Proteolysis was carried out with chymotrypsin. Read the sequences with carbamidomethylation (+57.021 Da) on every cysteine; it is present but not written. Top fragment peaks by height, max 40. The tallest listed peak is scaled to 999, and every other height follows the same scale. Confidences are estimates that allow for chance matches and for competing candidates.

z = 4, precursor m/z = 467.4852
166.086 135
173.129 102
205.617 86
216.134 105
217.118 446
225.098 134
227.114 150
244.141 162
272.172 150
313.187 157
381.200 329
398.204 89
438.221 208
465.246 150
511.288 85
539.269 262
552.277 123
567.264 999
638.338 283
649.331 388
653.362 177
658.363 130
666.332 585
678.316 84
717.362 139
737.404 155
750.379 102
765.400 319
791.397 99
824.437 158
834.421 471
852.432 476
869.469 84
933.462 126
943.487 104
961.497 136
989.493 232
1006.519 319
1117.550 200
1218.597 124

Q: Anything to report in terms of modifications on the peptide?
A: No, nothing to report.

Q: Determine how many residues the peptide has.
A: It has 17 residues.

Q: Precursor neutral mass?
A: Using (m/z − 1.00728) × 4, the mass is 1865.912 Da.

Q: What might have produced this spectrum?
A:
1) SRHGEVVSHQTPSKGNF [0.99]

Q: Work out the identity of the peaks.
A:
- y1, 166.09
- int(SK), 216.13
- int(SH), 225.10
- b2-NH3, 227.11
- b2, 244.14
- int(PSK), 313.19
- b3, 381.20
- b4, 438.22
- y4, 465.25
- a5, 539.27
- y5, 552.28
- b5, 567.26
- a6, 638.34
- y6, 649.33
- b6, 666.33
- a7, 737.40
- y7, 750.38
- b7, 765.40
- a8, 824.44
- b8-H2O, 834.42
- b8, 852.43
- a9, 961.50
- b9, 989.49
- b10, 1117.55
- b11, 1218.60

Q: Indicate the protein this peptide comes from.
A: Nucleoporin NUP35 (npp-19, Q09601), residues 219 to 235.

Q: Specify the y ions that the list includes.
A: y1, y4, y5, y6 and y7.

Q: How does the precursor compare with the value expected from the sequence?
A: The m/z should be 467.4856 in theory, so the error is -0.8 ppm.

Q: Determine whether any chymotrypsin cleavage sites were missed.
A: There are none.